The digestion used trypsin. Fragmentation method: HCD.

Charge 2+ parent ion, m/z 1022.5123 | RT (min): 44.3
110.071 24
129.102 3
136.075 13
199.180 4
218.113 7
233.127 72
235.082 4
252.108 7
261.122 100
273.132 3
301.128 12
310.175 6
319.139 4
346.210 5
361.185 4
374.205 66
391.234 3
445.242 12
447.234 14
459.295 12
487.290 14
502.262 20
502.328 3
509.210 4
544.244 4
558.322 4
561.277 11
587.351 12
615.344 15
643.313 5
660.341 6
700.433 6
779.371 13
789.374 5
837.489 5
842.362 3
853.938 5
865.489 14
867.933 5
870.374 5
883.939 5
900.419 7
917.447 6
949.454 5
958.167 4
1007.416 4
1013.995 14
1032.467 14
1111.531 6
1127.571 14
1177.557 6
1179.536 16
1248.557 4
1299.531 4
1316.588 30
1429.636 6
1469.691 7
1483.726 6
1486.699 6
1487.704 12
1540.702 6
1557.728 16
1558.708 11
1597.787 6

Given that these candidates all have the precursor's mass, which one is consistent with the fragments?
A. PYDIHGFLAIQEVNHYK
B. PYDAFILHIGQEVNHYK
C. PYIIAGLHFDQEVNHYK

The peptide is PYIIAGLHFDQEVNHYK (C).

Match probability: 0.99
Peaks accounted for: imm H at 110.071; y1-H2O at 129.102; imm Y at 136.075; a2 at 233.127; internal NH at 252.108; b2 at 261.122; internal HY-CO at 273.132; internal HY at 301.128; y2 at 310.175; a3 at 346.210; b3 at 374.205; y3 at 447.234; a4 at 459.295; b4 at 487.290; y4-NH3 at 544.244; b5 at 558.322; y4 at 561.277; a6 at 587.351; b6 at 615.344; y5-NH3 at 643.313; y5 at 660.341; y13²⁺ at 779.371; y6 at 789.374; a8 at 837.489; b8 at 865.489; b15²⁺ at 867.933; y15-NH3²⁺ at 883.939; y7-NH3 at 900.419; y7 at 917.447; b16²⁺ at 949.454; prec-NH3²⁺ at 1013.995; y8 at 1032.467; b10 at 1127.571; y9 at 1179.536; y10 at 1316.588; y12-NH3 at 1469.691; b13 at 1483.726; y12 at 1486.699; y13-NH3 at 1540.702; y13 at 1557.728; b14 at 1597.787